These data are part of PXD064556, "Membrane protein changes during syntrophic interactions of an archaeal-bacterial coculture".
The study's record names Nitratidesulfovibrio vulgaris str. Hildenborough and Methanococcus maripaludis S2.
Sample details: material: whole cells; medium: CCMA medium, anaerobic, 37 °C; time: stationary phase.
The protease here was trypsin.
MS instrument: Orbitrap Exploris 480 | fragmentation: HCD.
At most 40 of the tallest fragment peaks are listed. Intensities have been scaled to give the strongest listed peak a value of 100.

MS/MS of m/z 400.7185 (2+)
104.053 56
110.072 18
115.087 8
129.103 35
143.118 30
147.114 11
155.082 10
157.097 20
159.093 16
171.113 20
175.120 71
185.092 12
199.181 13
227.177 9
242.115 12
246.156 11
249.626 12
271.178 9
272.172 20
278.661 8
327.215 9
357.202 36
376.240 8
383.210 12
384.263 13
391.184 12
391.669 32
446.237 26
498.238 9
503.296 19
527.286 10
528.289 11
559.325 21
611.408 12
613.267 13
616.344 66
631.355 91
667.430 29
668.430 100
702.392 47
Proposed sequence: SPGLAEAR [99%]
Calculated mass: 799.4188 Da
Error: +4.5 ppm
Matched intensity: 28%
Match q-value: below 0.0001
Species: Nitratidesulfovibrio vulgaris
Measured neutral mass: 799.422 Da
Order not fixed by the main ion series: A5-E6
Assignments: y1 (175.120) | y2 (246.156) | y4 (446.237) | y5 (559.325) | y6 (616.344) | y7²⁺ (357.202) | b2 (185.092) | b3 (242.115) | a2 (157.097)